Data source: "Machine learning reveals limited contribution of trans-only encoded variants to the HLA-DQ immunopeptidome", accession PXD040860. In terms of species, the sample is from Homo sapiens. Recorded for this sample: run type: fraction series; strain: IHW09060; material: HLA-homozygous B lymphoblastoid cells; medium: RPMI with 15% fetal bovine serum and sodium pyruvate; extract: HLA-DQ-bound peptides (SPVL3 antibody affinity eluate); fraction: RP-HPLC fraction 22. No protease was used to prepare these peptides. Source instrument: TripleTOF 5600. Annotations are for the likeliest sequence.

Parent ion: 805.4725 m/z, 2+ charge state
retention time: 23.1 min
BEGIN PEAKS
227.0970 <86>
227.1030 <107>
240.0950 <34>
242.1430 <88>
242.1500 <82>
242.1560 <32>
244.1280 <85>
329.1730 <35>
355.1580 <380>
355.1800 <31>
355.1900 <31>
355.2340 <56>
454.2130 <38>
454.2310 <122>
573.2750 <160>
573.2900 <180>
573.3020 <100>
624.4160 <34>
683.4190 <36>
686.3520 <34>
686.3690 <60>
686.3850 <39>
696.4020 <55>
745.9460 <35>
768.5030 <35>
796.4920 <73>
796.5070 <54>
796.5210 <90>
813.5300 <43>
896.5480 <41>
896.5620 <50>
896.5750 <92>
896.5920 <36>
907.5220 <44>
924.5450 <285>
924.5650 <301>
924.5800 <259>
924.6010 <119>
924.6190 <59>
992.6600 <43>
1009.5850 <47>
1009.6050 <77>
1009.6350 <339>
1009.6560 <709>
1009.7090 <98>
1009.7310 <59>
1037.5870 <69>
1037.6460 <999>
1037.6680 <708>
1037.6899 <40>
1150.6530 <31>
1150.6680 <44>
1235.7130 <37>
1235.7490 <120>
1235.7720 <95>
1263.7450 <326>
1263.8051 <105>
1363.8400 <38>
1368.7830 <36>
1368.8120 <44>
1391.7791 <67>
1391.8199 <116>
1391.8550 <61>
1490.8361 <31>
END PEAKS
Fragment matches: 242.15 = b2, 355.16 = internal PEQ, 355.23 = b3, 454.23 = internal PEQV, 573.29 = y5, 624.42 = b5, 686.37 = y6, 696.40 = b12++, 745.95 = b13++, 768.50 = a7, 796.51 = b7, 896.56 = a8, 907.52 = b8-NH3, 924.57 = b8, 1009.66 = a9, 1037.65 = b9, 1235.75 = a11, 1263.75 = b11, 1368.78 = y12, 1391.82 = b12
Peptide candidates:
1. LQLLRTAQLPEQVT	99%
Modified residues: none
Monoisotopic mass: 1608.9199 Da
Precursor error: +6.5 ppm
Intensity explained: 48%
Cleavages seen: 9 of 13
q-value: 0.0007
Organism: Homo sapiens
Observed mass: 1608.930 Da
Residues the ladder does not order: L1-Q2, L4-R5, T6-A7, P10-E11